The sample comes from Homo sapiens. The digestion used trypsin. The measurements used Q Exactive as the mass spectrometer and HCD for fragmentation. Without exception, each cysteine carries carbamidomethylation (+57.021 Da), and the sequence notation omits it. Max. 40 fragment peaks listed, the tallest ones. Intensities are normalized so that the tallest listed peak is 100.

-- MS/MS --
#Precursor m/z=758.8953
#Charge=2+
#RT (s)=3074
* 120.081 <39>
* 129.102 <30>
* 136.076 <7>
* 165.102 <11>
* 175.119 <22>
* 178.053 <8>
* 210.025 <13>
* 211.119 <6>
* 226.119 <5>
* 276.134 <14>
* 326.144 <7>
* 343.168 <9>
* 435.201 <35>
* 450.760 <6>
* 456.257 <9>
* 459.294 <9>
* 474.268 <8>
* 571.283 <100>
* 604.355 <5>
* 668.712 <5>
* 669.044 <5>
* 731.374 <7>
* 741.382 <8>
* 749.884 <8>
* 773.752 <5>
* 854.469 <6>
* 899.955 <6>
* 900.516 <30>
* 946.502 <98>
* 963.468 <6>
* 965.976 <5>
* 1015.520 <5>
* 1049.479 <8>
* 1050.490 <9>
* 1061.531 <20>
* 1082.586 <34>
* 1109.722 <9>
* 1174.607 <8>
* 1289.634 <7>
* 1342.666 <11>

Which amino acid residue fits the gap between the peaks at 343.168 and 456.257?
gap=113.089; residue=leucine or isoleucine (L/I); residue mass=113.084

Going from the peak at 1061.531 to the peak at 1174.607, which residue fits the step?
The spacing of 113.076 matches leucine or isoleucine (L/I), whose residue mass is 113.084.

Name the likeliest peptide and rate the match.
- ARDIN[Deamidated]AVLIDMER: 0.99

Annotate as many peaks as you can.
571.283 b5
946.502 y8
435.201 y3
1082.586 b10
175.119 y1
1061.531 y9
1342.666 b12
343.168 b3
456.257 b4
1174.607 y10
749.884 prec-H2O++
741.382 b7
1289.634 y11
326.144 b3-NH3
854.469 b8
211.119 b2-NH3

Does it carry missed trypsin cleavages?
Missed after R2; count 1.

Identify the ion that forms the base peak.
The signal at m/z 571.283 corresponds to b5, namely the first 5 residues (ARDIN), charge 1+.

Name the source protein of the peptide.
Double-stranded RNA-specific adenosine deaminase (ADAR, P55265), residues 327 to 339.

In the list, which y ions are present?
y1, y3, y8, y9, y10 and y11.